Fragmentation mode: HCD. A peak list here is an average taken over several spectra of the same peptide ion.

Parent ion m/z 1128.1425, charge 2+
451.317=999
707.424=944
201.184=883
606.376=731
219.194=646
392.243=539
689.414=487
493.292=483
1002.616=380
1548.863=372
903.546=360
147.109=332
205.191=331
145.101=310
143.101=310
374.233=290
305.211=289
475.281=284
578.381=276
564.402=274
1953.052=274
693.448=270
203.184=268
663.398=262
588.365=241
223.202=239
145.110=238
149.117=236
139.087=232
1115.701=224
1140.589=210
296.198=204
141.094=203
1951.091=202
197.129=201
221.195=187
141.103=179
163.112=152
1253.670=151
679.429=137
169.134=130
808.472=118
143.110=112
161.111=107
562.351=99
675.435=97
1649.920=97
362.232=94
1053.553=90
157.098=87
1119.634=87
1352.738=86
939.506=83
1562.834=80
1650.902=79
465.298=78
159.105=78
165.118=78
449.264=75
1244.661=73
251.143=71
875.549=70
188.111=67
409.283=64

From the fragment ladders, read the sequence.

In neutral form, the 2+ precursor at m/z 1128.1425 has a mass of 2254.270 Da.

y ions: C-terminus first, starting mass water plus a proton (19.018):
y1 451.317: +432.299 = K(+304.21)
y2 564.402: +113.085 = L/I
y3 693.448: +129.046 = E
y4 808.472: +115.024 = D
y5 939.506: +131.034 = M
y6 1053.553: +114.047 = N
y7 1140.589: +87.036 = S
y8 1253.670: +113.081 = L/I
y9 1352.738: +99.068 = V
y11 1548.863: +196.125 = tentatively P + V, order unknown
y12 1649.920: +101.057 = T
Delta (MH+ - last y): 605.36 = residues not identified by this step

b series, read from the N-terminus, beginning at a proton (1.007):
b1 392.243: +391.236 = S with the terminal +304.21
b2 493.292: +101.049 = T
b3 606.376: +113.084 = L/I
b4 707.424: +101.048 = T
b6 903.546: +196.122 = tentatively P + V, order unknown
b7 1002.616: +99.070 = V
b8 1115.701: +113.085 = L/I
b? 1562.834: +447.133 = residues not identified by this step
From: last b ion; to: whole peptide (MH+ - H2O); difference: 674.43 = residues not identified by this step

So far the sequence reads [iTRAQ8plex]-STLT[gap 196.122]VLSNMDELK[iTRAQ8plex], with masses in place of the unread parts. Leu and Ile weigh the same, so both are written L.

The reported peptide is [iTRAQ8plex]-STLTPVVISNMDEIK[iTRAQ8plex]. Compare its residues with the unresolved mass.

196.122 = PV (calculated 196.121)
Whole peptide: calculated 2254.270 Da, measured 2254.270.

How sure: 0.99
Labelled peaks:
- 451.317: y1+
- 707.424: b4+
- 606.376: b3+
- 392.243: b1+
- 689.414: b4-H2O+
- 493.292: b2+
- 1002.616: b7+
- 1548.863: y11+
- 903.546: b6+
- 305.211: tag ion
- 475.281: b2-H2O+
- 578.381: a3+
- 564.402: y2+
- 693.448: y3+
- 588.365: b3-H2O+
- 1115.701: b8+
- 1140.589: y7+
- 296.198: int. PVV
- 197.129: int. PV
- 1253.670: y8+
- 679.429: a4+
- 169.134: int. PV-CO
- 808.472: y4+
- 675.435: y3-H2O+
- 1649.920: y12+
- 1053.553: y6+
- 1119.634: precursor-NH3++
- 1352.738: y9+
- 939.506: y5+
- 1562.834: b12+
- 1650.902: y12+ M+1
- 465.298: a2+
- 875.549: a6+
- 409.283: int. PVVI